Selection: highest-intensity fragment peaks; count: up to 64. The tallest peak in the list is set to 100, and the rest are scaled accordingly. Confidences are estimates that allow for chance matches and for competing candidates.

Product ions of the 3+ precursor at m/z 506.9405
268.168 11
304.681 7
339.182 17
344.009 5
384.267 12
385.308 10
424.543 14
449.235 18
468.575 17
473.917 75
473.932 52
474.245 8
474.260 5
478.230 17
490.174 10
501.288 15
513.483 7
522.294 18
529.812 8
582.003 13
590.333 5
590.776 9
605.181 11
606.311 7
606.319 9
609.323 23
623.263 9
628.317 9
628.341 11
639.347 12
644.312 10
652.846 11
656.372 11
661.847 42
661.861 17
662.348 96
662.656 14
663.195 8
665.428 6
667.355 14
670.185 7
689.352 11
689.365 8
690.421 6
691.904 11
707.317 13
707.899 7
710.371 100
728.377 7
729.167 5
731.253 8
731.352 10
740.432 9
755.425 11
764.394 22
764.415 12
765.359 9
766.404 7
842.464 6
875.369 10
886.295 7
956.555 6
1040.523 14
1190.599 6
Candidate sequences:
#1 VPPRSAFSAKRSES - almost certain
Modifications: none | Elemental formula: C65H107N21O21 | Calculated mass: 1517.7950 Da | Intensity explained: 33% | Bonds covered: 7 of 13 | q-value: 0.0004 | Observed mass: 1517.800 Da | Stretches of unproven order: P3-A6, R11-S14
Identified fragments: 478.230 is y4 | 606.319 is y5 | 339.182 is y6++ | 764.394 is y7 | 661.847 is y12++ | 710.371 is y13++ | 473.917 is y13+++ | 304.681 is b6++ | 755.425 is b7 | 842.464 is b8 | 652.846 is y12-H2O++ | 590.333 is b6-H2O

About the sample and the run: Sample organism: Mus musculus. Sample details: material: liver; extract: endogenous peptide extract. Protease digestion: not performed. The experiment used timsTOF HT as its mass spectrometer.